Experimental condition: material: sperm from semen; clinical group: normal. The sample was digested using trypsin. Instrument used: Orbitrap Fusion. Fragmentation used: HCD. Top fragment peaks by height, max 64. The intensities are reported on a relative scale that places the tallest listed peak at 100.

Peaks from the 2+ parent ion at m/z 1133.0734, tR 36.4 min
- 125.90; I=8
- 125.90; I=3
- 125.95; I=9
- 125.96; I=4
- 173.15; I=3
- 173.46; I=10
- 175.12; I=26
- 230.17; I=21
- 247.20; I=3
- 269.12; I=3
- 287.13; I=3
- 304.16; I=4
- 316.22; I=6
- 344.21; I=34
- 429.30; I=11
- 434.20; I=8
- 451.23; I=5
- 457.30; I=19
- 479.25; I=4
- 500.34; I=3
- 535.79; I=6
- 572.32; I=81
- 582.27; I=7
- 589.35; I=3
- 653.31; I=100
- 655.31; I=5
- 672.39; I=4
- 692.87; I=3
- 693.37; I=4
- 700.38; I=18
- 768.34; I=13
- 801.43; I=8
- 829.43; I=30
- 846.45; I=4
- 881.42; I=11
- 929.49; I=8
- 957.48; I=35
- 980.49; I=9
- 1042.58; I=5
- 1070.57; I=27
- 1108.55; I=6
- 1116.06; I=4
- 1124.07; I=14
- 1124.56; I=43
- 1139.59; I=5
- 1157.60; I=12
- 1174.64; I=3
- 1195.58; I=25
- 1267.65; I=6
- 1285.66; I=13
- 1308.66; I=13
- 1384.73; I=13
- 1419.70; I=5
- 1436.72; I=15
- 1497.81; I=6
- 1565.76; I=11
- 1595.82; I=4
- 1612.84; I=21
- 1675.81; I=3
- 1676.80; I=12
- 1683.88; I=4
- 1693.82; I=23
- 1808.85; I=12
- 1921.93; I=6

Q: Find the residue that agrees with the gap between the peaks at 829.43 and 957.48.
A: The match is glutamine (Q): gap 128.05, residue mass 128.06.

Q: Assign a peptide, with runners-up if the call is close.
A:
1) [+229.1629]-NLDQEQLSQVLDAMFER (99%)

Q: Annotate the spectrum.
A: 175.12 -> y1, 230.17 -> intact tag, 287.13 -> y2-NH3, 304.16 -> y2, 316.22 -> a1, 344.21 -> b1, 429.30 -> a2, 434.20 -> y3-NH3, 451.23 -> y3, 457.30 -> b2, 572.32 -> b3, 582.27 -> y4, 653.31 -> y5, 672.39 -> a4, 700.38 -> b4, 768.34 -> y6, 801.43 -> a5, 829.43 -> b5, 881.42 -> y7, 929.49 -> a6, 957.48 -> b6, 980.49 -> y8, 1042.58 -> a7, 1070.57 -> b7, 1108.55 -> y9, 1124.07 -> precursor-H2O++, 1124.56 -> precursor-NH3++, 1139.59 -> b8-H2O, 1157.60 -> b8, 1195.58 -> y10, 1267.65 -> b9-H2O, 1285.66 -> b9, 1308.66 -> y11, 1384.73 -> b10, 1419.70 -> y12-NH3, 1436.72 -> y12, 1497.81 -> b11, 1565.76 -> y13, 1595.82 -> b12-NH3, 1612.84 -> b12, 1675.81 -> y14-H2O, 1676.80 -> y14-NH3, 1683.88 -> b13, 1693.82 -> y14, 1808.85 -> y15, 1921.93 -> y16

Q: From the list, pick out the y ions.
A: y1, y2, y3, y4, y5, y6, y7, y8, y9, y10, y11, y12, y13, y14, y15 and y16.